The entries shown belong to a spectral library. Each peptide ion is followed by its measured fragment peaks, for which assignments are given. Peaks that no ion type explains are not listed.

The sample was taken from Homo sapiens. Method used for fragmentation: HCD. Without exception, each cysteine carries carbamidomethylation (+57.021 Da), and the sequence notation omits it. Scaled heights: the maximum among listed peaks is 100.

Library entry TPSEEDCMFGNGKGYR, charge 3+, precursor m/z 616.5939
133.043 / 7 immonium C(cam)
171.112 / 58 a2
175.118 / 23 y1
199.108 / 12 b2
314.135 / 6 int. PSE
376.194 / 7 y7^2
395.202 / 32 y3
580.319 / 36 y5
582.912 / 13 y15^3
583.243 / 22 y15^3 iso1
595.264 / 8 y10^2
694.361 / 22 y6
717.300 / 26 y12^2
734.356 / 30 y7-17
751.382 / 100 y7
801.264 / 11 b7-18
816.331 / 9 y14-18^2
819.277 / 11 b7
825.339 / 25 y14^2
881.427 / 13 y8-17
898.448 / 67 y8
1029.487 / 26 y9
1189.519 / 25 y10
P(correct): 0.99